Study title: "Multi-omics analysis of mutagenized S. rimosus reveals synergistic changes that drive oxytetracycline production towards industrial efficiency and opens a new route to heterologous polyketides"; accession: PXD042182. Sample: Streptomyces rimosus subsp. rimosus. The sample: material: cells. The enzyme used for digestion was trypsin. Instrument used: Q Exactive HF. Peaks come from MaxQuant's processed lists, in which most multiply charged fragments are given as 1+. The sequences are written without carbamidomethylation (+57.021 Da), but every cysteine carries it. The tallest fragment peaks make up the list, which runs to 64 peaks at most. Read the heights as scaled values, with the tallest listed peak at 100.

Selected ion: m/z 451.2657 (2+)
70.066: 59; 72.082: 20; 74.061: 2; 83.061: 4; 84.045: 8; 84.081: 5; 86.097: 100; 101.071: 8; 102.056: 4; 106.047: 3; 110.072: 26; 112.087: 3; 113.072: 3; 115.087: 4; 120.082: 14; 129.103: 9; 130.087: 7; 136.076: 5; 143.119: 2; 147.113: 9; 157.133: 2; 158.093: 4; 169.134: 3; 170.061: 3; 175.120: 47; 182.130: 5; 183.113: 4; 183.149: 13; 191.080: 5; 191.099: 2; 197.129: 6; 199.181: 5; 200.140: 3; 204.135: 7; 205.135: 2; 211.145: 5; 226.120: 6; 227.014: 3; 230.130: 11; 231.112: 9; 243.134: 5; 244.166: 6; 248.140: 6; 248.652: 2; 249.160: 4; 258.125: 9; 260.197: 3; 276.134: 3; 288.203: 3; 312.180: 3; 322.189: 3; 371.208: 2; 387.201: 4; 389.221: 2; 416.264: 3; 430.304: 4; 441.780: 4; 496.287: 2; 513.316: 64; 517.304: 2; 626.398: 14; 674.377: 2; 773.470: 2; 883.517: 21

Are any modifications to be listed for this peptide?
No, none to report.

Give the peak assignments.
Imm-L/I at 86.097; y4 at 513.316; Imm-P at 70.066; y1 at 175.120; y5 at 626.398; Imm-F at 120.082; internal LP-CO at 183.149; b2-H2O at 258.125; Imm-Q-NH3 at 84.045; a1 at 101.071; internal PQ at 226.120; a2 at 248.140; internal LP at 211.145; y1-NH3 at 158.093; Imm-R-NH3 at 112.087; y2 at 288.203; y3 at 416.264; b2 at 276.134; y4-NH3(2+) at 248.652; b3 at 389.221; y6 at 773.470; y4-NH3 at 496.287; b3-H2O at 371.208

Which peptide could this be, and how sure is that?
QFLPQLR
How sure: 99%

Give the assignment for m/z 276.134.
You are looking at b2 at m/z 276.134, which corresponds to the first 2 residues (QF), charge 1+.